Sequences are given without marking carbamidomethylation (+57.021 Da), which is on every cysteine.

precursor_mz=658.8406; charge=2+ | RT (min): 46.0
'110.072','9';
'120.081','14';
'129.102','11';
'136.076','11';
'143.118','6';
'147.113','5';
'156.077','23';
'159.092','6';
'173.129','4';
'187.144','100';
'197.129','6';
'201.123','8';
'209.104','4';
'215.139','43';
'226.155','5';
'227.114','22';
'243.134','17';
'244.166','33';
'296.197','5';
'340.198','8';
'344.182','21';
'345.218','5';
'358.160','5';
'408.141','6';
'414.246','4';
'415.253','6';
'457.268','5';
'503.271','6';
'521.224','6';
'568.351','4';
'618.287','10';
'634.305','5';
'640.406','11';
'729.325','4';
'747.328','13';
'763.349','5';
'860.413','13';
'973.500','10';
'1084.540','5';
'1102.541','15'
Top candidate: TIELLEDYIAH - 99%
Chemical formula: C60H93N13O20
Bond coverage: 8 of 10
Protein: Ran GTPase-activating protein 1 (RNA1, P11745)
Location: 124-134
Taxon: Saccharomyces cerevisiae
Cleavage: one end was not made by the enzyme
Order not shown by the fragments: T1-I2, D7-Y8
Assignments:
m/z 156.08: y1
m/z 227.11: y2
m/z 340.20: y3
m/z 618.29: y5
m/z 747.33: y6
m/z 860.41: y7
m/z 973.50: y8
m/z 1102.54: y9
m/z 215.14: b2
m/z 344.18: b3
m/z 457.27: b4
m/z 209.10: y2-H2O
m/z 729.33: y6-H2O
m/z 1084.54: y9-H2O
m/z 197.13: b2-H2O
m/z 187.14: a2
m/z 243.13: IE internal
m/z 358.16: LED internal
m/z 408.14: EDY internal
m/z 521.22: LEDY internal
m/z 110.07: imm. H
m/z 136.08: imm. Y

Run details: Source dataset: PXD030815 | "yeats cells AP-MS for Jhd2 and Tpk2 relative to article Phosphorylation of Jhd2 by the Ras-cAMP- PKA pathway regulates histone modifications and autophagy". The biological material was derived from Saccharomyces cerevisiae. The study asks how glucose availability, via the Ras-cAMP-PKA pathway, regulates histone H3K4 trimethylation through phosphorylation of the demethylase Jhd2 by the PKA subunit Tpk2. Affinity purification-mass spectrometry of tagged Jhd2 and Tpk2 from yeast was used to find interacting proteins and to map Jhd2 phosphorylation sites (S321, S340). Conditions of this sample: material: affinity-purified protein complexes from cell lysate; medium: YPD rich medium; time: grown to OD600 1.0; extract: anti-FLAG or IgG bead affinity purification, on-bead trypsin digest. Digestion enzyme: trypsin. Instrument = Q Exactive HF; fragmentation = HCD.